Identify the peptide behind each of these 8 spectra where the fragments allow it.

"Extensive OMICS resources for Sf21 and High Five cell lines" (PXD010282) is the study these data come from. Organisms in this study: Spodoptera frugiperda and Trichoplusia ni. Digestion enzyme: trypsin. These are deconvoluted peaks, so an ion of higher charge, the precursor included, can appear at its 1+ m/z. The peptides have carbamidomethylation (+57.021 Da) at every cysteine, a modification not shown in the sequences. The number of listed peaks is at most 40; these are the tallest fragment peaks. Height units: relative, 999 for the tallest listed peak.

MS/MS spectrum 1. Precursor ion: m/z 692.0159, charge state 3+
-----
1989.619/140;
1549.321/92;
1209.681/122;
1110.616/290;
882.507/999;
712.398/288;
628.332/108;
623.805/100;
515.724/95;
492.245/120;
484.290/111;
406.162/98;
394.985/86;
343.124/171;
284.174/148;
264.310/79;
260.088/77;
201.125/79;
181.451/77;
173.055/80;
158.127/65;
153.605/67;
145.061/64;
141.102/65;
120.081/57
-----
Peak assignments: 120.081 imm F, 145.061 a2, 173.055 b2, 201.125 internal SL, 260.088 b3, 284.174 y2, 343.124 b4-H2O, 406.162 internal FEE, 484.290 y4, 712.398 y6, 882.507 y8, 1110.616 y10, 1209.681 y11
What it could be:
1. DGSTFEEVVDIGLIDSLHK, high
Backbone bonds with an ion: 8 of 18
Source protein: non-specific serine/threonine protein kinase (LOC113492874, A0A7E5VDN2)

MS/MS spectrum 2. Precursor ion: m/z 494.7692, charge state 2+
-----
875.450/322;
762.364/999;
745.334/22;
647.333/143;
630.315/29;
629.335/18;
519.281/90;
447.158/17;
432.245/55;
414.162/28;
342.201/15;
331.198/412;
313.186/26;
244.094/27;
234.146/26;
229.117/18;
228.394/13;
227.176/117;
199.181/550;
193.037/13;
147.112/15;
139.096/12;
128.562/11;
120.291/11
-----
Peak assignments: 147.112 y1, 199.181 a2, 227.176 b2, 229.117 internal ID, 234.146 y2, 244.094 internal DQ, 313.186 y3-H2O, 331.198 y3, 342.201 b3, 432.245 y4, 519.281 y5, 629.335 y6-H2O, 630.315 y6-NH3, 647.333 y6, 745.334 y7-NH3, 762.364 y7, 875.450 y8
What it could be:
1. IIDQSTPSK, very high
Backbone bonds with an ion: 8 of 8

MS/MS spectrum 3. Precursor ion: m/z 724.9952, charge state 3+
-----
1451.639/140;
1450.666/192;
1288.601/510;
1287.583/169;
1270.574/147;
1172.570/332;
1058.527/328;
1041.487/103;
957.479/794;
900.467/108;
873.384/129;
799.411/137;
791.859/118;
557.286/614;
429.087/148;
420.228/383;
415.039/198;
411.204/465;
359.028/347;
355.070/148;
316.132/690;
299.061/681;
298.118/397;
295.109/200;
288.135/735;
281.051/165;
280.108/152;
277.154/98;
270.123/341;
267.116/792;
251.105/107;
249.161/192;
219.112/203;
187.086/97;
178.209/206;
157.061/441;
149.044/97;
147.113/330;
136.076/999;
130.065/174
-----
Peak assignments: 136.076 imm Y, 147.113 y1, 249.161 internal LY-CO, 267.116 internal YM-CO, 277.154 internal LY, 288.135 a2, 295.109 internal YM, 298.118 b2-H2O, 316.132 b2, 411.204 b3-H2O, 420.228 y3, 557.286 y4, 799.411 y6, 900.467 y7, 957.479 y8, 1041.487 y9-NH3, 1058.527 y9, 1172.570 y10, 1270.574 y11-NH3, 1287.583 y11, 1450.666 y12
What it could be:
1. EWLYMYDNTGTEIHCIK, very high
Backbone bonds with an ion: 11 of 16
Source protein: WD repeat-containing protein 46 (LOC113504504, A0A7E5WQK5)

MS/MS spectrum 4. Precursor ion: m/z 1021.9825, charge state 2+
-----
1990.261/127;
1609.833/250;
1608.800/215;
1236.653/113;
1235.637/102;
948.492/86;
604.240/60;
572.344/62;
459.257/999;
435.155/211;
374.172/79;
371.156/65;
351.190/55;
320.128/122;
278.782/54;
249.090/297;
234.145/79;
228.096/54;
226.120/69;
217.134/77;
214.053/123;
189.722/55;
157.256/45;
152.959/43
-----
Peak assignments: 226.120 internal PQ, 234.145 y2, 249.090 b2, 320.128 b3, 371.156 b4-CH4SO, 374.172 internal PFE, 435.155 b4, 459.257 y4, 572.344 y5, 948.492 y9, 1235.637 y12, 1608.800 y15
What it could be:
1. TM(ox)ADPFESSLSSTTLPQSK, high
Backbone bonds with an ion: 8 of 18
Source protein: Uncharacterized protein LOC113496067 (LOC113496067, A0A7E5VRR3)

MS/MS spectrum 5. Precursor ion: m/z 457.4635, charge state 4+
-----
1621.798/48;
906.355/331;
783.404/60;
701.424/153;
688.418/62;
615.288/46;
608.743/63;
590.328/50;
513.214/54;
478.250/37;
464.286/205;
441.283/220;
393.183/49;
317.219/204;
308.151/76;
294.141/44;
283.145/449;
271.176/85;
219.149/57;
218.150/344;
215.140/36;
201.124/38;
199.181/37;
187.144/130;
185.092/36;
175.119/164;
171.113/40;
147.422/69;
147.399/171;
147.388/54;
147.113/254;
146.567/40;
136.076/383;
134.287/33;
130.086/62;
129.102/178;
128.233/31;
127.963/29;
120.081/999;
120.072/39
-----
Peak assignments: 120.081 imm F, 129.102 y1-H2O, 130.086 y1-NH3, 136.076 imm Y, 147.113 y1, 171.113 internal VA, 201.124 y2-NH3, 218.150 y2, 283.145 a2, 317.219 y3, 464.286 y4, 608.743 b10++, 783.404 y7
What it could be:
1. FYPHTHNM(ox)DGFFVAK, high
Backbone bonds with an ion: 6 of 14
Source protein: 25S rRNA (Cytosine-C(5))-methyltransferase nop2 (LOC113505801, A0A7E5WUC3)

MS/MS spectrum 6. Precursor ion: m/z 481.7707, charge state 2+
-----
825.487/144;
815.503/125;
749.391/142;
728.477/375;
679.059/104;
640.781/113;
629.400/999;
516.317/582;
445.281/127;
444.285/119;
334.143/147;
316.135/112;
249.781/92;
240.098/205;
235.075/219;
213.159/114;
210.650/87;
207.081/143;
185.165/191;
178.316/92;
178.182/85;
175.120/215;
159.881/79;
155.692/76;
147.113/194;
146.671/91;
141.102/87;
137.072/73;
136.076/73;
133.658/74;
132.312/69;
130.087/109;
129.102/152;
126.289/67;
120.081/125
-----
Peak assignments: 129.102 y1-H2O, 130.087 y1-NH3, 147.113 y1, 185.165 internal VI-CO, 207.081 a2, 213.159 internal VI, 235.075 b2, 316.135 b3-H2O, 334.143 b3, 445.281 y4, 516.317 y5, 629.400 y6, 728.477 y7, 815.503 y8
What it could be:
1. M(ox)SVIANALK, very high
Backbone bonds with an ion: 6 of 8
Source protein: Transmembrane protein 120 homolog isoform X1 (LOC113498533, A0A7E5W178)

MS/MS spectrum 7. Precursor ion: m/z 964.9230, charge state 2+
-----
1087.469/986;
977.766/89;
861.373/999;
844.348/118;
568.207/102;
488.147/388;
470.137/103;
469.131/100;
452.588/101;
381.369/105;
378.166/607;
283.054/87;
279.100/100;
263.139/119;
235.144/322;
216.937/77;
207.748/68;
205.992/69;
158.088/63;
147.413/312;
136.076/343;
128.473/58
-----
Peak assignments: 136.076 imm Y, 235.144 a2, 263.139 b2, 279.100 internal DY, 378.166 b3, 488.147 internal PCDD, 844.348 y7-NH3, 861.373 y7, 1087.469 y9
What it could be:
1. YVDYMGLPEPCDDINK, high
Backbone bonds with an ion: 4 of 15
Source protein: Mitochondrial GTPase 1 (LOC113504956, A0A7E5WSJ6)

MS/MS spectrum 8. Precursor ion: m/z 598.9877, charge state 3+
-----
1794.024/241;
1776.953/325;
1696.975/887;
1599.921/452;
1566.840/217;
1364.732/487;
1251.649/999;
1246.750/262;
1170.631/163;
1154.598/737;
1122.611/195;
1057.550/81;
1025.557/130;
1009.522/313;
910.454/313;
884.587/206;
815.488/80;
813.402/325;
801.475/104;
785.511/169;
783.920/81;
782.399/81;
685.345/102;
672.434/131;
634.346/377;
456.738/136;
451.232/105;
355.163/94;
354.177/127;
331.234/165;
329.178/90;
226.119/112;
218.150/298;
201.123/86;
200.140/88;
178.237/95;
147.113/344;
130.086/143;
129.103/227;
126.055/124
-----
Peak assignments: 129.103 y1-H2O, 130.086 y1-NH3, 147.113 y1, 201.123 a2, 783.920 y13++, 815.488 y7, 1566.840 y13
What it could be:
1. EVHDEEKLELEALLK, low